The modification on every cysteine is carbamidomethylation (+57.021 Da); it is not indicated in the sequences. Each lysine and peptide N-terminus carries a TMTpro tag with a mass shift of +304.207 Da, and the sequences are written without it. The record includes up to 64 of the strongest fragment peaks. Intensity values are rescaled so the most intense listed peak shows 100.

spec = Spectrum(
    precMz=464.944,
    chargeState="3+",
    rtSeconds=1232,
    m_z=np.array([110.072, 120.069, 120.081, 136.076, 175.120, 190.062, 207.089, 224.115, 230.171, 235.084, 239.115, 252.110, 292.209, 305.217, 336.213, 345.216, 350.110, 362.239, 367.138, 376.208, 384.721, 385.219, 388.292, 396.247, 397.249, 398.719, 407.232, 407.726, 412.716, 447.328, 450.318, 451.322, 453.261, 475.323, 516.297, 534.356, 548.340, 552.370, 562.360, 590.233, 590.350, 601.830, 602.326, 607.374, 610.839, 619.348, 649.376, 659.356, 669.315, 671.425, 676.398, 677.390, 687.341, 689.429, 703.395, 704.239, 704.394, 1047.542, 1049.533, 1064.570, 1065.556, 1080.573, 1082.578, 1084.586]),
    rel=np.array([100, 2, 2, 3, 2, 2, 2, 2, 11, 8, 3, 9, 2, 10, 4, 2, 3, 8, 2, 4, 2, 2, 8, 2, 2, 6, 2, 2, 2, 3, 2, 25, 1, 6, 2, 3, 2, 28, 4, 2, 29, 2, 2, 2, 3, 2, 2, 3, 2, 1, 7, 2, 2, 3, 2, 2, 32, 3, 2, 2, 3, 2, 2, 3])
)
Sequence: GIDNHTK (confidence 0.99)
Chemical formula: C48[13C]14H103N13[15N]4O18
Intensity explained: 72%
Cleavages seen: 6 of 6
From protein: Serine/threonine-protein kinase 25 (Stk25, Q9Z2W1)
Measured neutral mass: 1391.810 Da
Residues whose order the peaks leave open: none
Annotation:
immonium H 110.072
b4 704.394
b3 590.350
y2 552.370
y1 451.322
intact tag 305.217
int(NH) 252.110
b1 362.239
a4 676.398
b2 475.323
a3 562.360
y3-H2O^2 336.213
y2-H2O 534.356
int(HT) 239.115
a2 447.328
y3 689.429
b5-NH3^2 412.716
y3^2 345.216
int(NH-CO) 224.115
int(DNH) 367.138
y6^2 516.297
y3-H2O 671.425

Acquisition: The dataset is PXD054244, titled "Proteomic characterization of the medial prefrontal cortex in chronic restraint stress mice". Origin (species): Mus musculus. Sample details: material: medial prefrontal cortex. Protein digestion was performed with trypsin. Run on Orbitrap Fusion Lumos.